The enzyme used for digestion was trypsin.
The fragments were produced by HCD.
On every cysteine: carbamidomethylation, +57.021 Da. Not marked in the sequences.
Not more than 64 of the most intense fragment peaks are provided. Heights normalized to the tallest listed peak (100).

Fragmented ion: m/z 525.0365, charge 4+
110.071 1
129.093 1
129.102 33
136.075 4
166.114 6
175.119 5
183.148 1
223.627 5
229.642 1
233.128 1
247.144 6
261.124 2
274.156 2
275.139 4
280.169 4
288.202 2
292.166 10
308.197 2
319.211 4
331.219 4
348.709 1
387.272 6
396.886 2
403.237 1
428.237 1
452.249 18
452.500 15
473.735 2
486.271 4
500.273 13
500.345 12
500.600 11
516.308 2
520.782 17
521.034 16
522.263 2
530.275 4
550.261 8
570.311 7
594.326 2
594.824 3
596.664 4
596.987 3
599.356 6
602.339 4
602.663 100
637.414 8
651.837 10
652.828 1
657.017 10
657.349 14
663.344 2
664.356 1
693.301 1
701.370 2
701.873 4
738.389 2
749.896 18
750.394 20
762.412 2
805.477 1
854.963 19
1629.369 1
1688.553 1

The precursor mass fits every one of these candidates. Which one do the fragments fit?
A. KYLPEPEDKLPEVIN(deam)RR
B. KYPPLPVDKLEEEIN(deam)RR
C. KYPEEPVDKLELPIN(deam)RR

B: KYPPLPVDKLEEEIN(deam)RR.

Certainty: 0.99
Peak assignments: Y immonium = 136.075; y2^2 = 166.114; y1 = 175.119; y3^2 = 223.627; internal YP-CO = 233.128; internal YP = 261.124; b2-H2O = 274.156; b2-NH3 = 275.139; y4^2 = 280.169; b2 = 292.166; internal PPL = 308.197; y2 = 331.219; b6^2 = 348.709; y3-H2O = 428.237; y15^4 = 452.249; y15^4 M+1 = 452.500; y7^2 = 473.735; b4 = 486.271; internal KLEE = 500.273; precursor-NH3^4 = 520.782; precursor-NH3^4 M+1 = 521.034; y8^2 = 530.275; y14^3 = 570.311; y9^2 = 594.326; b5 = 599.356; y15^3 = 602.663; y10^2 = 651.837; y16^3 = 657.017; y16^3 M+1 = 657.349; y11^2 = 701.370; y12^2 = 749.896; y12^2 M+1 = 750.394; y14^2 = 854.963